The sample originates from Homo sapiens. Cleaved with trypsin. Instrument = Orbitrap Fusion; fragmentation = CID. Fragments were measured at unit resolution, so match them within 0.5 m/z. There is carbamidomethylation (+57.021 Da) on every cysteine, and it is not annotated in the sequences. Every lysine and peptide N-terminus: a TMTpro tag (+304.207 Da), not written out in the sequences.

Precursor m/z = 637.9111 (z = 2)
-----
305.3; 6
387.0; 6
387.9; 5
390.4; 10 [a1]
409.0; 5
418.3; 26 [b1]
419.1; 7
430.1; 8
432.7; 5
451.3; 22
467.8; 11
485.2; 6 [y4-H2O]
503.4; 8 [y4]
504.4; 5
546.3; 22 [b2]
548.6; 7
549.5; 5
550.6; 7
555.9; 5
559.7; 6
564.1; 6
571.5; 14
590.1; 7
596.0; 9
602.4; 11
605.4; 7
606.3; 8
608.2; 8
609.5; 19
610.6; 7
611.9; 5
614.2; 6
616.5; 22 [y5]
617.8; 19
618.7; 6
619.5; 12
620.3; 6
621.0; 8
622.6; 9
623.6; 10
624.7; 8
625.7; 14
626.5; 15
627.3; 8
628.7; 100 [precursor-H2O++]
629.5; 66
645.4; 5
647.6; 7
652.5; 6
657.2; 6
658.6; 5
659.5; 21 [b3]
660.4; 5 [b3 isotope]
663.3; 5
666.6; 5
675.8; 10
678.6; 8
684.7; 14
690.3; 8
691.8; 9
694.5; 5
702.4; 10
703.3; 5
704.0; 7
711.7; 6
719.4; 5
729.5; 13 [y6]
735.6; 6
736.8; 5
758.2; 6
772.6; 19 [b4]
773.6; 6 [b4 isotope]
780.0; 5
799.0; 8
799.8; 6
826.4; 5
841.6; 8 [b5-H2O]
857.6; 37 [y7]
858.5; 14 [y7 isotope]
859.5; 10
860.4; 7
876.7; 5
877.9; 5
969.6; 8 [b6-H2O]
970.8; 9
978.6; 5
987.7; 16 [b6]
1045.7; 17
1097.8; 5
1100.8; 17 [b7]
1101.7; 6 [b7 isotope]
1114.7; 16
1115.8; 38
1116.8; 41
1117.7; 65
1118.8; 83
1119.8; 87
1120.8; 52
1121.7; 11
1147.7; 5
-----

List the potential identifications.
{"LQLLSQIR": "99%"}

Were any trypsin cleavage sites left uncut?
None were missed.

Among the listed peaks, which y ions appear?
y4, y5, y6 and y7.

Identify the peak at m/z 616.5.
The ion y5 accounts for m/z 616.5: the last 5 residues (LSQIR), charge 1+.

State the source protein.
Cysteine-rich protein 2-binding protein (KAT14, Q9H8E8), residues 613 to 620.